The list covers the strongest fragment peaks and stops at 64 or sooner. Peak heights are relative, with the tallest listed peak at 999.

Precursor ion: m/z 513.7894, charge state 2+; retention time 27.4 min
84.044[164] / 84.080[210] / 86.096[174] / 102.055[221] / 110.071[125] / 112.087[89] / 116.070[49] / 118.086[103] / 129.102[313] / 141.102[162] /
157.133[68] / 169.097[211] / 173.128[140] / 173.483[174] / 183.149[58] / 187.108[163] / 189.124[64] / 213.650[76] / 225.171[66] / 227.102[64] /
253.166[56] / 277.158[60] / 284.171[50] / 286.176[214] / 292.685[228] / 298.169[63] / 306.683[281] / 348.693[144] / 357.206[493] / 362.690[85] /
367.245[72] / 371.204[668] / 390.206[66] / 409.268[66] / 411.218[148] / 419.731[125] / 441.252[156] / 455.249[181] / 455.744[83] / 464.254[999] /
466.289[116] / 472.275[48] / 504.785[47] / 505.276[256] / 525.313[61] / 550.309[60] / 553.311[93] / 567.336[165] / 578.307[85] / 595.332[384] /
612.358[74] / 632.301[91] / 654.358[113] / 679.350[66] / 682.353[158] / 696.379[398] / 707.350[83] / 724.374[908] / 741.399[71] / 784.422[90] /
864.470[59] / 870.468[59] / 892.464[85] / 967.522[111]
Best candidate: RIRGEEPAV, probability 0.99
Theoretical neutral mass: 1025.5618 Da
Precursor error: +2.4 ppm
Explained intensity: 44%
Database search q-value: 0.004
Protein: Diphthine methyl ester synthase (DPH5, Q9H2P9)
Protein positions: 205-213
Residues whose order the peaks leave open: I2-E5
Fragment assignments: 84.044 imm. E-18 | 86.096 imm. L/I | 102.055 imm. E | 112.087 imm. R-17 | 118.086 y1 | 189.124 y2 | 253.166 b2-17 | 286.176 y3 | 298.169 b5-17^2+ | 306.683 b5^2+ | 362.690 b6-17^2+ | 371.204 b6^2+ | 409.268 b3-17 | 411.218 b7-17^2+ | 419.731 b7^2+ | 455.249 b8^2+ | 466.289 b4-17 | 504.785 p-18^2+ | 505.276 p-17^2+ | 595.332 b5-17 | 612.358 b5 | 724.374 b6-17 | 741.399 b6 | 870.468 y8 | 892.464 b8-17

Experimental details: Sample source (organism): Homo sapiens. No protease digestion was performed before the peptides were measured. Tandem mass spectra were obtained on Orbitrap Fusion by means of HCD fragmentation.